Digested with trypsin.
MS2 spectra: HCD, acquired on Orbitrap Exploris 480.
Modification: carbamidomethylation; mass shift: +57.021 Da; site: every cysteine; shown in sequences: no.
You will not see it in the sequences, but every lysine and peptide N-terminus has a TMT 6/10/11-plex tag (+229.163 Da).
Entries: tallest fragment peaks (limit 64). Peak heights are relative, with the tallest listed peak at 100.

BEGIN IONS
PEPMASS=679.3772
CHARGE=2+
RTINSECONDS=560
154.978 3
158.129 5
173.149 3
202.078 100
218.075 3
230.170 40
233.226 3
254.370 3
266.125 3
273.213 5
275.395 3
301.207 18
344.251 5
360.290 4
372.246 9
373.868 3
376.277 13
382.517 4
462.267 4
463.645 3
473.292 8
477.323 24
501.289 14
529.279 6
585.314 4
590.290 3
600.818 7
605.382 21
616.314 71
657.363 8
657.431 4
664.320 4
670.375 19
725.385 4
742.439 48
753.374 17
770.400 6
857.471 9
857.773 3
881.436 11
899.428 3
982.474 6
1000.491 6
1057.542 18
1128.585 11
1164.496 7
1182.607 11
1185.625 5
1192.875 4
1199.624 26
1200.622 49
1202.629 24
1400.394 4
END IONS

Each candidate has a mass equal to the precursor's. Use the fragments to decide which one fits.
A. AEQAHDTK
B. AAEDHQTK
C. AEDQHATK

Choice B (AAEDHQTK).

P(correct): 0.99
Peak annotations: 230.17 intact tag | 266.13 internal-HQ | 273.21 a1+ | 301.21 b1+ | 344.25 a2+ | 372.25 b2+ | 376.28 y1+ | 473.29 a3+ | 477.32 y2+ | 501.29 b3+ | 529.28 y7++ | 605.38 y3+ | 616.31 b4+ | 670.38 prec-H2O++ | 742.44 y4+ | 753.37 b5+ | 857.47 y5+ | 881.44 b6+ | 982.47 b7+ | 1057.54 y7+